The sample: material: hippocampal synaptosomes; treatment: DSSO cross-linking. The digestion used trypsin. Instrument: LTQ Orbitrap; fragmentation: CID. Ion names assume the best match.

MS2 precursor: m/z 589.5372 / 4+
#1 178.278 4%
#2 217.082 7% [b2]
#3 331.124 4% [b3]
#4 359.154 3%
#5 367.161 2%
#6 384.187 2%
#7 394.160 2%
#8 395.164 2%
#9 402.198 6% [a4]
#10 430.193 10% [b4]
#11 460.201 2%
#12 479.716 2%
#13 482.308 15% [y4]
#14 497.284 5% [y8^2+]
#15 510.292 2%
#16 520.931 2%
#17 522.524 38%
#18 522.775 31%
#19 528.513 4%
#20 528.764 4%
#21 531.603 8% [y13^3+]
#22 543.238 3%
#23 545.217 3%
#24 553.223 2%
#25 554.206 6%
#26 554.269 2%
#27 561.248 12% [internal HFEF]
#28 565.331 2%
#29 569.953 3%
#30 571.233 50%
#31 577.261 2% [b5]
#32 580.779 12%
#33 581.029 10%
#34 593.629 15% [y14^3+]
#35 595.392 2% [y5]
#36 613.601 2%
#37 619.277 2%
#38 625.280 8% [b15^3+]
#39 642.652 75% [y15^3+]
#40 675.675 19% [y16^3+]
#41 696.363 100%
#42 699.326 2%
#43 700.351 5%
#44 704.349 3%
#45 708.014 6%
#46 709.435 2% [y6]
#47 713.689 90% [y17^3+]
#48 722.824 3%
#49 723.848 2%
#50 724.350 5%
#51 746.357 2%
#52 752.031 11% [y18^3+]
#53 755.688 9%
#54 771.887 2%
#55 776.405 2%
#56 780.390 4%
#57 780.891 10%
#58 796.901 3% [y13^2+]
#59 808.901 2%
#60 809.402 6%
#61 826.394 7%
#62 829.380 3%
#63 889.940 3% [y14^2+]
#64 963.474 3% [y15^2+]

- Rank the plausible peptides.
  {"TDNVFWGEHFEFHNLPPLR": 0.99}

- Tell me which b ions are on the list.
  b2, b3, b4, b5 and b15.

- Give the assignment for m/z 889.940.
  The peak at m/z 889.940 comes from y14^2+, that is, the last 14 residues (WGEHFEFHNLPPLR), charge 2+.